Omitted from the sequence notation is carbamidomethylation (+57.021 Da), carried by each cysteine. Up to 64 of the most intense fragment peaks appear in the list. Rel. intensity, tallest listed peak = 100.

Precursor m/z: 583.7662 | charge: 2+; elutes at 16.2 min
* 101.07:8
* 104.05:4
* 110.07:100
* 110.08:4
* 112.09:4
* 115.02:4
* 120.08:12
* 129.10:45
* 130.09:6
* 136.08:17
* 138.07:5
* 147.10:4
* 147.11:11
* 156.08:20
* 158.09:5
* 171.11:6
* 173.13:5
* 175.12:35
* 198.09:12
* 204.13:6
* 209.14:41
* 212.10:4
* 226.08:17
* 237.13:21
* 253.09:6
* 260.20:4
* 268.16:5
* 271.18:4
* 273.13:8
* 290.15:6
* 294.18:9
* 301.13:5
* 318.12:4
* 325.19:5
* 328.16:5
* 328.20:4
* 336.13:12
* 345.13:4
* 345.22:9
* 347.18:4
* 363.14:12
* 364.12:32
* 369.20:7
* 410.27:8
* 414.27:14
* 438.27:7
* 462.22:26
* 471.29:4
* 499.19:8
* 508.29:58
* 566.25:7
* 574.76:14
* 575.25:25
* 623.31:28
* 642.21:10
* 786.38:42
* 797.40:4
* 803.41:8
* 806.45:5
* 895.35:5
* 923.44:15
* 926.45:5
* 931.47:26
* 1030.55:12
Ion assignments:
175.12: y1
345.22: y3
508.29: y4
623.31: y5
786.38: y6
923.44: y7
462.22: y7++
158.09: y1-NH3
271.18: y2-NH3
328.20: y3-NH3
226.08: b2-H2O
363.14: b3-H2O
364.12: b3-NH3
642.21: b5-NH3
101.07: a1
574.76: precursor-H2O++
575.25: precursor-NH3++
171.11: internal GL
253.09: internal DH
273.13: internal HY-CO
301.13: internal HY
110.07: imm. H
112.09: imm. R-NH3
136.08: imm. Y
Possible sequences:
* QDHYDYGLR 99%
PTMs: none
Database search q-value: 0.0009

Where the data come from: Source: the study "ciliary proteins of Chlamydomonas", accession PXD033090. The biological material was derived from Chlamydomonas reinhardtii. The study asks how different transition zone proteins control the protein composition of cilia in Chlamydomonas reinhardtii. Cilia were isolated from wild type and three transition zone mutants (tctn1, cep290, nphp4) and profiled by label-free proteomics. Recorded for this sample: strain: 21gr (CC-1690, mt+); genotype: wild type; material: cilia. Proteins were digested with trypsin. The peptide ions were fragmented by HCD; the mass spectrometer was Q Exactive HF.